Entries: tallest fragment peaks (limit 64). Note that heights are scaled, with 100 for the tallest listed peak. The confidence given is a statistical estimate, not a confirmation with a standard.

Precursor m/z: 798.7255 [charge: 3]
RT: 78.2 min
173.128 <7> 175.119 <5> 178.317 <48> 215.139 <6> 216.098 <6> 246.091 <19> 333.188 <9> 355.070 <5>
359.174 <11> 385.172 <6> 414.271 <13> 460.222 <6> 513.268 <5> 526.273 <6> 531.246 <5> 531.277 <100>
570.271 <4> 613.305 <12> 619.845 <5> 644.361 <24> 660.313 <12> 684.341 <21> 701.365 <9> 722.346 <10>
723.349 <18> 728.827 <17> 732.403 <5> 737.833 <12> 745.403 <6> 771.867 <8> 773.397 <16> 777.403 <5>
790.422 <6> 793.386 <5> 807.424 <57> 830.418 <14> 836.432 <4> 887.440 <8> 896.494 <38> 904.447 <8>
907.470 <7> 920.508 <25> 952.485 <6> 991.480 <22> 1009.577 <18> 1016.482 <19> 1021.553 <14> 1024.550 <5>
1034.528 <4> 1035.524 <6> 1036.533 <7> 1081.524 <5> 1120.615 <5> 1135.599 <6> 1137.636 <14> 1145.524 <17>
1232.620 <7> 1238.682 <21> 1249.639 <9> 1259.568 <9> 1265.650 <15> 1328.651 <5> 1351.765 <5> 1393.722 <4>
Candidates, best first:
- IRNEM(ox)LGGEEGGNTLYIPTGEK [50%]
- IRNEM(ox)LGGEEGGNTIYIPTGEK [50%]
Ions assigned for the first candidate: y5 531.277, y6 644.361, y7 807.424, y8 920.508, y9 1021.553, y10 1135.599, y12 1249.639, b5 660.313, b6 773.397, b7 830.418, b8 887.440, b9 1016.482, b10 1145.524, b12 1259.568, b14(2+) 737.833, y12-NH3 1232.620, b9-CH4SO 952.485, b10-CH4SO 1081.524, b14-H2O(2+) 728.827, a6 745.403, internal TL 215.139, internal NT 216.098, internal PTGE 385.172

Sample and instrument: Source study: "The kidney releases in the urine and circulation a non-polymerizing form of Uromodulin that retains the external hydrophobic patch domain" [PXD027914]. Recorded for this sample: organism: Homo sapiens; method: Orbitrap Fusion Lumos, trypsin digest, EThcD. The proteins were cleaved with trypsin. Frag. method: HCD.